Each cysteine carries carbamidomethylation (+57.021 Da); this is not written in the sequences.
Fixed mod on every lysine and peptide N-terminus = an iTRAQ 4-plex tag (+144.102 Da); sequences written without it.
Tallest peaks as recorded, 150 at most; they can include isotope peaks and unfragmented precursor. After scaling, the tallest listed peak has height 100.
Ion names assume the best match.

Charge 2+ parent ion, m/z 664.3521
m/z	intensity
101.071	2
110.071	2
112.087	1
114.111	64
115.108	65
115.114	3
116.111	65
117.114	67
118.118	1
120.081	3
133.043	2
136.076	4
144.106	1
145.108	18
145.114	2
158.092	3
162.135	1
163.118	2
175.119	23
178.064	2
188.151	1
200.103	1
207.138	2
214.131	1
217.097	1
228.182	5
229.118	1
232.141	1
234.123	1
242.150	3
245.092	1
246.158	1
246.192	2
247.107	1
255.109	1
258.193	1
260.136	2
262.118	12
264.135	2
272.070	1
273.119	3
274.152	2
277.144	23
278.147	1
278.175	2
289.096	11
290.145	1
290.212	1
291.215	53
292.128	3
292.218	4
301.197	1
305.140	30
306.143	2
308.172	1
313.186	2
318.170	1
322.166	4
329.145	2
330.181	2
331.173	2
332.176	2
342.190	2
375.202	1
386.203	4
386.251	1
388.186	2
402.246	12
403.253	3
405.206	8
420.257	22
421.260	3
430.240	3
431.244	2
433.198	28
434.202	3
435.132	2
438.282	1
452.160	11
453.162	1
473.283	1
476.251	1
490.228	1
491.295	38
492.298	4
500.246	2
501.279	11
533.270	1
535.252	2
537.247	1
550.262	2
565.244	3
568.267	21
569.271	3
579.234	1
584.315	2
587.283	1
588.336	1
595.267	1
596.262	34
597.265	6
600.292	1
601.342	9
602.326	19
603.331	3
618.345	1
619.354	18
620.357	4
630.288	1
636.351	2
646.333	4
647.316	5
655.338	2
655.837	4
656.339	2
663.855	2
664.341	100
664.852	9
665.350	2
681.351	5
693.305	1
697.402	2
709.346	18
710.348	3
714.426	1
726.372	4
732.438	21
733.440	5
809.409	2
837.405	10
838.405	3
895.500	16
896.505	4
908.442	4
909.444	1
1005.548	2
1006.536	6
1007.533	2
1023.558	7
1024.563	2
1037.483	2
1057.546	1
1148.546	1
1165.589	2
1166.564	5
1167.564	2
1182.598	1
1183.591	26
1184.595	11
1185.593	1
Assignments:
y(1): 291.215
y(2): 420.257
y(3): 491.295
y(4): 619.354
y(5): 732.438
y(6): 895.500
y(7): 1023.558
b(1): 305.140
b(2): 433.198
b(3): 596.262
b(4): 709.346
b(5): 837.405
b(6): 908.442
b(7): 1037.483
y(2)-18: 402.246
y(3)-18: 473.283
y(4)-18: 601.342
y(4)-17: 602.326
y(5)-18: 714.426
y(7)-18: 1005.548
y(7)-17: 1006.536
b(3)-17: 579.234
a(1): 277.144
a(2): 405.206
a(3): 568.267
a(4): 681.351
a(5): 809.409
prec-18(2+): 655.338
prec-17(2+): 655.837
internal QA: 200.103
internal LQ: 242.150
internal QY-28: 264.135
internal QY: 292.128
internal LQA: 313.186
internal QAE: 329.145
internal YLQA: 476.251
internal QYLQ: 533.270
Q immonium: 101.071
C(cam) immonium: 133.043
Y immonium: 136.076
cleaved tag: 145.108
reporter ion: 114.111
reporter ion: 115.108
reporter ion: 115.114
reporter ion: 116.111
reporter ion: 117.114
reporter ion M+1: 118.118
a(1) M+1: 278.147
y(1) M+1: 292.218
b(1) M+1: 306.143
y(2)-18 M+1: 403.253
y(2) M+1: 421.260
b(2) M+1: 434.202
y(3) M+1: 492.298
a(3) M+1: 569.271
b(3) M+1: 597.265
y(4)-17 M+1: 603.331
y(4) M+1: 620.357
prec-17(2+) M+1: 656.339
b(4) M+1: 710.348
y(5) M+1: 733.440
b(5) M+1: 838.405
y(6) M+1: 896.505
b(6) M+1: 909.444
y(7)-17 M+1: 1007.533
y(7) M+1: 1024.563
Candidate: CQYLQAEK (confident)
Modifications: only the fixed ones
Chemical formula: C52[13C]6H94N14[15N]2O17S
Mass error: +3.8 ppm
Bond coverage: 7 of 7
Protein match: Myosin-9 (Myh9, Q8VDD5)
Species: Mus musculus
Residues whose order the peaks leave open: none

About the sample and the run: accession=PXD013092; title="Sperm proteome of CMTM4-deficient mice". Organism of origin: Mus musculus. The sample: material: sperm; itraq mix: Cmtm4 knockout and wild type. The digesting enzyme was trypsin. The experiment used Q Exactive as its mass spectrometer.